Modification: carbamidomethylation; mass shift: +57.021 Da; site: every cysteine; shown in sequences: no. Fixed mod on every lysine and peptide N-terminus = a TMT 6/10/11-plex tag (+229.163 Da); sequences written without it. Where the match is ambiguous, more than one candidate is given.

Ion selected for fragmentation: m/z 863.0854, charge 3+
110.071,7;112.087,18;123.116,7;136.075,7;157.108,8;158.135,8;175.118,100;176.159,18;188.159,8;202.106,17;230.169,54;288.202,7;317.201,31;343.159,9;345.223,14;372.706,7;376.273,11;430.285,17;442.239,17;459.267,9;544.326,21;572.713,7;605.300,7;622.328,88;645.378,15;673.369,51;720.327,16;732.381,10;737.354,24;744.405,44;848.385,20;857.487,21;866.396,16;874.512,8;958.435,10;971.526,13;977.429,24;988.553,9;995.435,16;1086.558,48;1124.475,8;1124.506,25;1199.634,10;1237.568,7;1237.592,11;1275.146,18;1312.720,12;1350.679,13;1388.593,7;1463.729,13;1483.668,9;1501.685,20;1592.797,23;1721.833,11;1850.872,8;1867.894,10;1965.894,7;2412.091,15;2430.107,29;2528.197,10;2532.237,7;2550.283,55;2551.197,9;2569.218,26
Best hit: SINEALNDLLIEEEDYNGLR with a calcium ion in place of two protons (+37.947 Da); the site is not settled
Reliability: 90%
Runners-up: none in contention
Precursor neutral mass: 2586.234 Da
Peak labels: 175.12 y_1, 622.33 y_5, 230.17 tag ion, 673.37 b_4, 744.41 b_5, 317.20 b_1, 1124.51 b_8, 977.43 y_8-H2O, 737.35 y_6, 1592.80 b_12, 857.49 b_6, 544.33 b_3, 848.39 y_7-H2O, 112.09 R-NH3 immonium, 442.24 y_4-NH3, 430.29 b_2, 720.33 y_6-NH3, 866.40 y_7, 995.44 y_8, 645.38 a_4, 345.22 y_3, 1350.68 b_10, 1463.73 y_12, 971.53 b_7, 1721.83 b_13, 1237.59 b_9, 459.27 y_4, 1850.87 b_14, 157.11 y_1-H2O, 1124.48 y_9, 288.20 y_2, 136.08 Y immonium, 1965.89 b_15, 605.30 y_5-NH3, 1237.57 y_10

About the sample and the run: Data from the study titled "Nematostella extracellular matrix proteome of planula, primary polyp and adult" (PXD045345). Sample from Nematostella vectensis. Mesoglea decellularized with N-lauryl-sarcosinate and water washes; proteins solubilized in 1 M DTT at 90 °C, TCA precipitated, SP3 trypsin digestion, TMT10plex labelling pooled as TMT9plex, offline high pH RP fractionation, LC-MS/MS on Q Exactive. Sample conditions: material: decellularized mesoglea (extracellular matrix). Peptides were generated by digestion with trypsin. These spectra were measured on Q Exactive.